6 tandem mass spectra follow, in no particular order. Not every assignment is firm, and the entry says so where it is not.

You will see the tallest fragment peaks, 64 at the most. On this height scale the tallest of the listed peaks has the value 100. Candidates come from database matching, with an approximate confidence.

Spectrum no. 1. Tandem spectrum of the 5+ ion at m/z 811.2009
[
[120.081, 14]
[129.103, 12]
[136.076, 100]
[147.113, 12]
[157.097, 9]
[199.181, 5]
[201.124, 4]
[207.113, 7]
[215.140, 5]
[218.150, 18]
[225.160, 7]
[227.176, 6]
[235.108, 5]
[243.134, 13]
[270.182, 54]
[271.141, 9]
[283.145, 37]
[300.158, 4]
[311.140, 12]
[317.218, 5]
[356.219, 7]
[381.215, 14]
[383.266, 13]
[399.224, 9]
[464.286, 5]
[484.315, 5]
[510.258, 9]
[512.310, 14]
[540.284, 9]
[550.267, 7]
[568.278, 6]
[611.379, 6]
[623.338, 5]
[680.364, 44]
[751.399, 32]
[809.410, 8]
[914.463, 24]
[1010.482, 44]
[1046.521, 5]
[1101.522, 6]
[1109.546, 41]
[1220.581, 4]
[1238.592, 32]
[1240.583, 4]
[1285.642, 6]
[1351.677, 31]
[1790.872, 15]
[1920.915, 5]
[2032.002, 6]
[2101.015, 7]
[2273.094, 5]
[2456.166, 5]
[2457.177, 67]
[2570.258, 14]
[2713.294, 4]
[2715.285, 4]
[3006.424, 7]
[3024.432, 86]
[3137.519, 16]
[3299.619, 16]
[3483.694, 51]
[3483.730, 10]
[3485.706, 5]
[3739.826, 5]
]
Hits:
#1 YFTGVPSPVKRPEDTDMVIFRENTEDIYAGIEYAK with an M+1 precursor (90%)
Mods: none
Calculated monoisotopic mass: 4049.9721 Da
Measured neutral mass: 4050.968 Da (M+1 peak)
Stretches of unproven order: Y1-F2, T3-V5, P6-S7, P8-M17, I19-D26
Annotated peaks:
  120.081 immonium F
  129.103 y1-H2O
  136.076 immonium Y
  147.113 y1
  157.097 internal GV
  201.124 y2-NH3
  207.113 internal YA-CO
  215.140 internal IE-CO
  218.150 y2
  235.108 internal YA
  243.134 internal IE
  283.145 a2
  300.158 internal GIE
  311.140 b2
  381.215 y3
  510.258 y4
  540.284 a5
  550.267 b5-H2O
  568.278 b5
  623.338 y5
  680.364 y6
  751.399 y7
  914.463 y8
  1010.482 b18++
  1046.521 b27+++
  1920.915 b17
  2032.002 y17
  3006.424 b26-H2O
  3024.432 b26
  3137.519 b27
  3299.619 y28
  3483.694 y30

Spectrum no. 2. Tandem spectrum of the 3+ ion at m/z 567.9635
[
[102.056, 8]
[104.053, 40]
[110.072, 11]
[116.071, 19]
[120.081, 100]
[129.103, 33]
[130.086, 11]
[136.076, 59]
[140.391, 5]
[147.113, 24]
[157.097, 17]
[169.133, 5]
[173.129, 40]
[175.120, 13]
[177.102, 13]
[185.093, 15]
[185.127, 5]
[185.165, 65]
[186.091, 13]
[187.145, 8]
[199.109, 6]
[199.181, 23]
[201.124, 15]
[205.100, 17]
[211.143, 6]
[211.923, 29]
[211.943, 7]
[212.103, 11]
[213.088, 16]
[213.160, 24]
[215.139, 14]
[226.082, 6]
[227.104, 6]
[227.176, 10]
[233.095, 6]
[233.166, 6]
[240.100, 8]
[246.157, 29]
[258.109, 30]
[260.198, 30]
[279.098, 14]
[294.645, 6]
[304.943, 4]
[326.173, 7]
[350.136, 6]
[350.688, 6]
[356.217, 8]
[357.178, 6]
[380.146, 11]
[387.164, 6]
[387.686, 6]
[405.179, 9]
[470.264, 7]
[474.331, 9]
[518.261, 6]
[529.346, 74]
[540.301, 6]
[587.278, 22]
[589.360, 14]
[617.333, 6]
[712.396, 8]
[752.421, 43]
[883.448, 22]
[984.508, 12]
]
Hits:
#1 LVE[+14.0157]NFTTMYDTILK (90%)
Mods: methylation on E3
Calculated monoisotopic mass: 1700.8695 Da
Measured neutral mass: 1700.869 Da
Stretches of unproven order: L1-V2
Annotated peaks:
  104.053 immonium M
  120.081 immonium F
  129.103 y1-H2O
  130.086 y1-NH3
  136.076 immonium Y
  147.113 y1
  185.165 a2
  187.145 y3++
  199.181 internal IL-CO
  205.100 internal TM-CO
  213.160 b2
  215.139 internal TI
  227.176 internal IL
  233.095 internal TM
  240.100 internal E[+14.0157]N-H2O
  258.109 internal E[+14.0157]N
  260.198 y2
  279.098 internal YD
  356.217 b3
  357.178 internal VE[+14.0157]N
  380.146 internal YDT
  405.179 internal E[+14.0157]NF
  470.264 b4
  474.331 y4
  589.360 y5
  617.333 b5
  752.421 y6
  883.448 y7
  984.508 y8

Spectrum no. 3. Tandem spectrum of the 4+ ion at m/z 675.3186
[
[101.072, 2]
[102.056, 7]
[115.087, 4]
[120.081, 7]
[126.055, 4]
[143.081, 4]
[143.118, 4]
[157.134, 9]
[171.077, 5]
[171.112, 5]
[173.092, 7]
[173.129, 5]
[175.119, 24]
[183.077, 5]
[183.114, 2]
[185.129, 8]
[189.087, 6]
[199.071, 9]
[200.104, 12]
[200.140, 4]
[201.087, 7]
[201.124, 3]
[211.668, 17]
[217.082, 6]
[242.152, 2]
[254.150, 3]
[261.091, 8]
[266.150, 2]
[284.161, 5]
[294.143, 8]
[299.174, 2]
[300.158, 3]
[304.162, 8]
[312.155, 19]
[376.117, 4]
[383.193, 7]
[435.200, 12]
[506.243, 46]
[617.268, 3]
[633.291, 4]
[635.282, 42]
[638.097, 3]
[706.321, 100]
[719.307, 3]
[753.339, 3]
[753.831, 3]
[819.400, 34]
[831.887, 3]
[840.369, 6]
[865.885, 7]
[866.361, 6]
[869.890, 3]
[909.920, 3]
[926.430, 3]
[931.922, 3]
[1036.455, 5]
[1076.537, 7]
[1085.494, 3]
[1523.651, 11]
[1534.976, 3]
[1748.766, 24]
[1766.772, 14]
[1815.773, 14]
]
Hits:
#1 ESIAQVAAISAADEEVGSLIAEAMER with a calcium ion in place of two protons (+37.947 Da); the site is not settled (90%)
Measured neutral mass: 2697.245 Da
Annotated peaks:
  101.072 immonium Q
  102.056 a1
  115.087 internal AA-CO
  143.081 internal AA
  143.118 internal VA-CO
  157.134 internal IA-CO
  171.112 internal VA
  173.092 internal AE-CO
  173.129 internal SI-CO
  175.119 y1
  183.077 internal AE-H2O
  183.114 internal SI-H2O
  185.129 internal IA
  189.087 a2
  199.071 b2-H2O
  200.104 internal AQ
  201.087 internal AE
  201.124 internal SI
  217.082 b2
  242.152 internal VAA
  261.091 internal ME
  299.174 internal AQV
  304.162 y2
  312.155 b3-H2O
  383.193 b4-H2O
  435.200 y3
  506.243 y4
  617.268 y5-H2O
  635.282 y5
  706.321 y6
  819.400 y7
  1076.537 y10
  1085.494 y21++
  1523.651 b15
  1748.766 b18-H2O
  1766.772 b18
  1815.773 y17

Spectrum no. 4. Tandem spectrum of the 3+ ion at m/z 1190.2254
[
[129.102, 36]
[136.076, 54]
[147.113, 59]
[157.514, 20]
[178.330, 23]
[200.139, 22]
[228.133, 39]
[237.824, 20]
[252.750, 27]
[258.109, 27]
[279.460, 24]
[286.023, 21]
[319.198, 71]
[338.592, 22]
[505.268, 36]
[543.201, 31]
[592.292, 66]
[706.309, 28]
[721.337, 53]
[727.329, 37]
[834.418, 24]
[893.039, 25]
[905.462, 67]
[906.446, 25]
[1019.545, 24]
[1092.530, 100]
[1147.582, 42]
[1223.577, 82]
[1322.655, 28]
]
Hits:
#1 GEEQYVFADC[+71.0371]AINIAPDSQDLAEIAIESAN[+0.9840]TAK (90%)
Measured neutral mass: 3567.654 Da
Annotated peaks:
  129.102 y1-H2O
  136.076 immonium Y
  147.113 y1
  200.139 y2-H2O
  228.133 internal IN
  258.109 internal EQ
  319.198 y3
  505.268 y5
  592.292 y6
  706.309 b6
  721.337 y7
  834.418 y8
  905.462 y9
  1147.582 y11

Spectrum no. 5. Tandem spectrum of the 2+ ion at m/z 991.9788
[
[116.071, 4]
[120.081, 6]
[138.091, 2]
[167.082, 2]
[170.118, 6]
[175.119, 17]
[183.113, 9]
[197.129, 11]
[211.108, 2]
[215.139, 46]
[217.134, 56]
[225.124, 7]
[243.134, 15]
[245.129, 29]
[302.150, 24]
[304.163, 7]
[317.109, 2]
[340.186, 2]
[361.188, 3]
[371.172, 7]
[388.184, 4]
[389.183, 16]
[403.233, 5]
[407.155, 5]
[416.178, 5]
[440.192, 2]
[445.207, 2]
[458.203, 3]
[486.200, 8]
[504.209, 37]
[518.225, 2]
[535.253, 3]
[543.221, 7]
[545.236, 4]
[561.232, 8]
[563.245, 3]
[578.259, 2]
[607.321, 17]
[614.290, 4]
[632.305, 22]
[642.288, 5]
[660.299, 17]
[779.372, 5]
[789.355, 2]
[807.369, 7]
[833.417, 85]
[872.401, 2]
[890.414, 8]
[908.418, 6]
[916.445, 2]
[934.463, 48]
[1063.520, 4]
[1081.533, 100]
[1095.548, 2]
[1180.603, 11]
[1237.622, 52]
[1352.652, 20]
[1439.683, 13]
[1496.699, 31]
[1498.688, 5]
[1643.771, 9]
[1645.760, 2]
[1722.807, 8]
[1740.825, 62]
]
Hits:
#1 E[+14.0157]VPFGSDGVFTPEGFVER (90%)
Mods: methylation on E1
Calculated monoisotopic mass: 1981.9422 Da
Measured neutral mass: 1981.943 Da
Stretches of unproven order: E1-V2, P12-E13, G14-F15
Annotated peaks:
  116.071 a1
  120.081 immonium F
  175.119 y1
  197.129 internal VP
  215.139 a2
  217.134 internal PF-CO
  225.124 b2-H2O
  243.134 b2
  245.129 internal PF
  302.150 internal PFG
  304.163 y2
  317.109 internal GSDG
  340.186 b3
  389.183 internal PFGS
  403.233 y3
  407.155 internal FGSD
  504.209 internal PFGSD
  561.232 internal PFGSDG
  607.321 y5
  833.417 y7
  916.445 y8-H2O
  934.463 y8
  1063.520 y9-H2O
  1081.533 y9
  1180.603 y10
  1237.622 y11
  1352.652 y12
  1439.683 y13
  1496.699 y14
  1643.771 y15
  1722.807 y16-H2O
  1740.825 y16

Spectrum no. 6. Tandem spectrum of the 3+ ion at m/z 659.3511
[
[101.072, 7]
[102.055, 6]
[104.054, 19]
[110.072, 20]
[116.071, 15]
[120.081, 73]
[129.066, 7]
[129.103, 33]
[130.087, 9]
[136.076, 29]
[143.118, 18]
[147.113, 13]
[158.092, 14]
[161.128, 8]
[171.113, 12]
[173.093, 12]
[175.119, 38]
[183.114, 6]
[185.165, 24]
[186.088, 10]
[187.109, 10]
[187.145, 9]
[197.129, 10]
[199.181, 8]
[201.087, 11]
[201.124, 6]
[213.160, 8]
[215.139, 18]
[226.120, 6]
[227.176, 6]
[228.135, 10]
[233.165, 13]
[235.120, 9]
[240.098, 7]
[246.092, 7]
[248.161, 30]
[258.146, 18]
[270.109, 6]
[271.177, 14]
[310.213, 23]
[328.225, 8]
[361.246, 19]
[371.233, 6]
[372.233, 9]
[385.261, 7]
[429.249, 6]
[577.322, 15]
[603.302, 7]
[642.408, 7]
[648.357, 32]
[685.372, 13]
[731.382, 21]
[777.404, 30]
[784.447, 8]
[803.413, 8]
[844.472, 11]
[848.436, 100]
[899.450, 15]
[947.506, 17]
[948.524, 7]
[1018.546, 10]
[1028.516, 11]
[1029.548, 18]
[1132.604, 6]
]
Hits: not identified
Measured neutral mass: 1975.031 Da

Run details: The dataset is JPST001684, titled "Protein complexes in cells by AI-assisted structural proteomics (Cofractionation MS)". The sample under study is from Bacillus subtilis subsp. subtilis str. 168. The protease used was trypsin. Source instrument: Q Exactive.